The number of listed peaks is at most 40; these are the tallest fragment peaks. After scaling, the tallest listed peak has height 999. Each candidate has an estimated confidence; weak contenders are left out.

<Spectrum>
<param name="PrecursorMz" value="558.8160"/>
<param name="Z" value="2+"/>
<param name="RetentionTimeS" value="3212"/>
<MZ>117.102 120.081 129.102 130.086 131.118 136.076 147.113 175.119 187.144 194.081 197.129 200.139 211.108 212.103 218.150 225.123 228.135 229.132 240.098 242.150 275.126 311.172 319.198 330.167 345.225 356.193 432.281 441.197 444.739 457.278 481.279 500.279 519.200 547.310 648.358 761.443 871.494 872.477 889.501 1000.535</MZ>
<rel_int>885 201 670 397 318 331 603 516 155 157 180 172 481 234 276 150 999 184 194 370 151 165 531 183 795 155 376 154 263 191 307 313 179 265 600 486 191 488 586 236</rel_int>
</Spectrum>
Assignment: VQQLTDITAK (prob. 99%)
PTMs: none | Share of listed intensity explained: 59% | Bond coverage: 8 of 9 | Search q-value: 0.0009 | From protein: Tumor suppressor candidate 3 (A0A8R2M0A9) | Residues: 31-40 | Taxon: Bombyx mori
Annotated peaks: 129.102 is y_1-H2O, 130.086 is y_1-NH3, 147.113 is y_1, 200.139 is a_2, 211.108 is b_2-NH3, 218.150 is y_2, 228.135 is b_2, 242.150 is internal QL, 319.198 is y_3, 330.167 is internal LTD, 356.193 is b_3, 432.281 is y_4, 500.279 is y_9-H2O 2+, 547.310 is y_5, 648.358 is y_6, 761.443 is y_7, 871.494 is y_8-H2O, 872.477 is y_8-NH3, 889.501 is y_8, 1000.535 is y_9-NH3

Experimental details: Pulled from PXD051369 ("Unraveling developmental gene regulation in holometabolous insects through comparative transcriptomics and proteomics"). Sample source (organism): Bombyx mori. The enzyme used for digestion was trypsin. Instrument: Orbitrap Exploris 480 (fragmentation by HCD).